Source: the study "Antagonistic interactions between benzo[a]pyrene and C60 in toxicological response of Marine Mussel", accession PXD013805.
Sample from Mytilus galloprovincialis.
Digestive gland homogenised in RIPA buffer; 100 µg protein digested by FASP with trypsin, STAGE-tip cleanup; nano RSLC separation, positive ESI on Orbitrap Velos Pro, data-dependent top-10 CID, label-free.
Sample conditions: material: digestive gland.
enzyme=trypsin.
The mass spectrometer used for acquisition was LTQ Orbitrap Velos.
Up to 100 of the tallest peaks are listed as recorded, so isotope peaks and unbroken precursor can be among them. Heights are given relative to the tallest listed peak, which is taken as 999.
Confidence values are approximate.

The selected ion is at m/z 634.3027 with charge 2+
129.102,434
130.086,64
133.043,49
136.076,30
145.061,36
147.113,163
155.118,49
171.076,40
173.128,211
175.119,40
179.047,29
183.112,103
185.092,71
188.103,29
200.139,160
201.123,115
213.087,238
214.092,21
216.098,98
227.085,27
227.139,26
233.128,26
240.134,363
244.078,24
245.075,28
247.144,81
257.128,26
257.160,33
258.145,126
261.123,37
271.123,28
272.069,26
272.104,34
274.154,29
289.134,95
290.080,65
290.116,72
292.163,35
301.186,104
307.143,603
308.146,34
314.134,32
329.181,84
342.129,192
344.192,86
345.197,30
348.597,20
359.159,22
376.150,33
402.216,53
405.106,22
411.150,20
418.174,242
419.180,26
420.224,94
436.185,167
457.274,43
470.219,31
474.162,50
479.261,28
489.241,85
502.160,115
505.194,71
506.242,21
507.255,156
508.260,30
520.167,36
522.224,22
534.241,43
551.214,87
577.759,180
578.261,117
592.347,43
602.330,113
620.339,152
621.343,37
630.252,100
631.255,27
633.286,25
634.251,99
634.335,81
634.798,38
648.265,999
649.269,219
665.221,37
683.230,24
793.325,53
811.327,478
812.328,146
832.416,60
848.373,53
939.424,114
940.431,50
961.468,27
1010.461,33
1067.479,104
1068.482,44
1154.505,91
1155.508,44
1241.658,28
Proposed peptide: LSGAKYPDEC(+57.02)K
ID confidence: 99%
Chemical formula: C54H86N14O19S | Theoretical neutral mass: 1266.5914 Da | Precursor mass error: -0.5 ppm | Matched intensity: 85% | Backbone bonds with an ion: 10 of 10 | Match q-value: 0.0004 | Source protein: Arginine kinase (MGAL_10B039074, A0A8B6G3L2)
Interpreted peaks:
- y5, 648.265
- y2, 307.143
- y6, 811.327
- y1-H2O, 129.102
- b3-H2O, 240.134
- y3-H2O, 418.174
- int. PD, 213.087
- y5 iso1, 649.269
- a2, 173.128
- int. PDE, 342.129
- y10^2, 577.759
- y3, 436.185
- y1, 147.113
- int. AK, 200.139
- b6, 620.339
- y6 iso1, 812.328
- b3, 258.145
- y10^2 iso1, 578.261
- int. PDEC(+57.02), 502.160
- b2, 201.123
- y7, 939.424
- b6-H2O, 602.330
- a4, 301.186
- y9, 1067.479
- b2-H2O, 183.112
- y5-H2O, 630.252
- int. SGA, 216.098
- y2-H2O, 289.134
- int. GAKY, 420.224
- y10, 1154.505
- y4, 551.214
- int. SGAK, 344.192
- b4, 329.181
- y2-NH3, 290.116
- int. PD-CO, 185.092
- int. YPDE, 505.194
- int. EC(+57.02), 290.080
- y1-NH3, 130.086
- b8, 832.416
- y6-H2O, 793.325
- y7 iso1, 940.431
- Imm-C(cam), 133.043
- y9 iso1, 1068.482
- y10 iso1, 1155.508
- a6, 592.347
- b5, 457.274
- y9^2, 534.241
- b6 iso1, 621.343
- int. YP, 261.123
- int. SG, 145.061
- int. KY, 292.163
- y2 iso1, 308.146
- y8, 1010.461
- int. YPD, 376.150
- int. GAK, 257.160
- y7^2, 470.219
- Imm-Y, 136.076
- int. SGAK iso1, 345.197
- int. DE, 245.075
- y5-H2O iso1, 631.255
- b9, 961.468
- y3-H2O iso1, 419.180
- int. EC(+57.02)-H2O, 272.069
- int. YP-CO, 233.128
- int. DEC(+57.02), 405.106
- int. PD iso1, 214.092